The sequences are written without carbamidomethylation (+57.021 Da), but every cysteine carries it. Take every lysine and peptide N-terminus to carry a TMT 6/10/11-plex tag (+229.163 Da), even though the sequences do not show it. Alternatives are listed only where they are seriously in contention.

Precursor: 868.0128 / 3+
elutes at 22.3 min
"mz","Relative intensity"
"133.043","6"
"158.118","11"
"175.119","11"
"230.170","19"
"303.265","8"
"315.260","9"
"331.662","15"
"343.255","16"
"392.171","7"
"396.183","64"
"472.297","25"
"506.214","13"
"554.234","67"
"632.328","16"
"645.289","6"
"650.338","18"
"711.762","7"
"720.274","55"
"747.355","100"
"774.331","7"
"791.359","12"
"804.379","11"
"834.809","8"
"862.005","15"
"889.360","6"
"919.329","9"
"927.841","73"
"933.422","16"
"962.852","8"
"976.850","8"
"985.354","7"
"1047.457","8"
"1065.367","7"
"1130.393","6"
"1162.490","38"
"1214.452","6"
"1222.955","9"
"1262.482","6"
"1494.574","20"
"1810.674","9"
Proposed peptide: LECN(+0.98)GENDCGDNSDERNCGR via the M+1 peak, probability 0.90
Chemical formula: C93[13C]4H154N33[15N]O44S3; Calculated mass: 2600.0125 Da; Bond coverage: 14 of 19; Residues whose order the peaks leave open: C9-D11, N12-D14, C18-G19
Peaks accounted for: 133.043 = Imm-C(cam), 175.119 = y1, 230.170 = whole tag, 315.260 = a1, 331.662 = y5++, 343.255 = b1, 392.171 = y3, 396.183 = y6++, 472.297 = b2, 506.214 = y4, 554.234 = y9++, 632.328 = b3, 645.289 = y5-NH3, 711.762 = y12-NH3++, 720.274 = y12++, 747.355 = b4, 774.331 = y6-NH3, 791.359 = y6, 804.379 = b5, 834.809 = y14++, 862.005 = precursor-NH3+++, 889.360 = y7-NH3, 919.329 = y16-NH3++, 927.841 = y16++, 933.422 = b6, 976.850 = y17-NH3++, 985.354 = y17++, 1047.457 = b7, 1065.367 = y18++, 1162.490 = b8, 1262.482 = y11-NH3, 1494.574 = b11, 1810.674 = b14

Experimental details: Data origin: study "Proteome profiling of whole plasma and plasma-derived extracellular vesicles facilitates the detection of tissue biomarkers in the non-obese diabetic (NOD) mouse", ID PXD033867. Species of origin: Mus musculus. Proteins were cut into peptides with trypsin. Acquisition details: instrument Q Exactive HF, fragmentation HCD.